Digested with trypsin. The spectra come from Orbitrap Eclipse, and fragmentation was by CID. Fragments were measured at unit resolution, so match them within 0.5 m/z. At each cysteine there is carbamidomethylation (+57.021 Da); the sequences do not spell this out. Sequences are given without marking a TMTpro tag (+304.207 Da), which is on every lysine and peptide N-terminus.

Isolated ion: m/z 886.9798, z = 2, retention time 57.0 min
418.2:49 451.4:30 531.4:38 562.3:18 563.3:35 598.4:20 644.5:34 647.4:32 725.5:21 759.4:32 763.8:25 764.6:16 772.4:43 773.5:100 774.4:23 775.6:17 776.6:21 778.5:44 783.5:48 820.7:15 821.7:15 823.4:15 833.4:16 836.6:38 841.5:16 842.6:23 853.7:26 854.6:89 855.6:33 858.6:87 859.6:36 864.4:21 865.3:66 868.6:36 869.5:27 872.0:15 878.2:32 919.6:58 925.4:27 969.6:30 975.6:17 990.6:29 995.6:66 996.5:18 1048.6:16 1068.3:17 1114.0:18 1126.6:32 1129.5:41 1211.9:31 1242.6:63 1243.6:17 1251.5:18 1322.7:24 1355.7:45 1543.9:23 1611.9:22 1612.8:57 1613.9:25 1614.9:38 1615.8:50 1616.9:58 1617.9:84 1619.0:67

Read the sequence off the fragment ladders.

Taking the precursor at m/z 886.9798 with its charge of 2+, we get a neutral mass of 1771.945 Da.

From a start of water plus a proton (19.018), the y ions read from the C-terminal end:
y1 451.4: +432.4 = K(+304.21)
y3 725.5: +274.1 = tentatively C(+57.02) + N, or H + H, order unknown
y4 854.6: +129.1 = E
y5 969.6: +115.0 = D
y6 1129.5: +159.9 = C(+57.02)
y7 1242.6: +113.1 = L/I
y8 1355.7: +113.1 = L/I
Delta (MH+ - last y): 417.3 = L/I with the terminal +304.21

b series from the N-terminal end, starting value H+ (1.007):
b1 418.2: +417.2 = L/I with the terminal +304.21
b2 531.4: +113.2 = L/I
b3 644.5: +113.1 = L/I
b5 919.6: +275.1 = tentatively C(+57.02) + D, or F + Q, or M(+15.99) + Q, order unknown
b6 1048.6: +129.0 = E
b8 1322.7: +274.1 = tentatively C(+57.02) + N, or H + H, order unknown
Gap between the last b ion and the whole peptide (MH+, less water): 432.2 = K(+304.21)

What the steps support is LLLCDE<274.1>K; they leave the rest open. L = Leu or Ile.

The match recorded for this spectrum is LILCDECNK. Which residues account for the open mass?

274.1: C[+57.0215]N, 274.074 by calculation
Peptide mass: 1771.946 Da (calculated).

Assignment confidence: almost certain, 99%
Marked peaks: {"y4": 854.6, "y7": 1242.6, "b5": 919.6, "b1": 418.2, "y8": 1355.7, "y6": 1129.5, "b2": 531.4, "b3": 644.5, "y4 13C": 855.6, "p-H2O²⁺": 878.2, "y5": 969.6, "y1": 451.4, "b8": 1322.7, "y3": 725.5, "y7 13C": 1243.6, "b6": 1048.6}